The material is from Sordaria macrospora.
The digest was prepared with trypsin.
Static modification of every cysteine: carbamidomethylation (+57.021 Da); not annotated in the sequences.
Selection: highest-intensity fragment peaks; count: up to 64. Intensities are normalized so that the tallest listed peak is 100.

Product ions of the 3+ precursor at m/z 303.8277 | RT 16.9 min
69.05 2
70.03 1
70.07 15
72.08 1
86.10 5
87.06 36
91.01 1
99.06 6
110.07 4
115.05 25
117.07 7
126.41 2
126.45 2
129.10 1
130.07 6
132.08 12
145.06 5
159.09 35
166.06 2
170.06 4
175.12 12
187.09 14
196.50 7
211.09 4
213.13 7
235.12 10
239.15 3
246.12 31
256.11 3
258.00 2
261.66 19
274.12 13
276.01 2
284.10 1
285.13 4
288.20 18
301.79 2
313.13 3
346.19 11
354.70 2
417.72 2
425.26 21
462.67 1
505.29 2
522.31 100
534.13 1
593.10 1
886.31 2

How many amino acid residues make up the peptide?
Residue count: 8.

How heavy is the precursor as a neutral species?
Take the m/z, subtract 1.00728, multiply what remains by 3, and you get 908.461 Da.

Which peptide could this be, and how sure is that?
GGSWPHIR, 99%

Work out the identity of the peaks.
[(70.07, "Imm-P"), (86.10, "Imm-L/I"), (87.06, "a2"), (110.07, "Imm-H"), (115.05, "b2"), (117.07, "internal GS-CO"), (145.06, "internal GS"), (159.09, "Imm-W"), (175.12, "y1"), (213.13, "y3²⁺"), (235.12, "internal PH"), (246.12, "internal SW-CO"), (256.11, "internal SW-H2O"), (261.66, "y4²⁺"), (274.12, "internal SW"), (288.20, "y2"), (346.19, "y5-NH3²⁺"), (354.70, "y5²⁺"), (417.72, "y7-H2O²⁺"), (425.26, "y3"), (505.29, "y4-NH3"), (522.31, "y4")]

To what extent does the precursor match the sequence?
Calculated m/z: 303.8278; error: -0.5 ppm.

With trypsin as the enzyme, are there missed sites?
Missed sites: 0.

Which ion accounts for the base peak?
The identity of the m/z 522.31 peak is y4: the last 4 residues (PHIR), charge 1+.

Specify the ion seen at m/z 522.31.
At m/z 522.31: y4, corresponding to the last 4 residues (PHIR), charge 1+.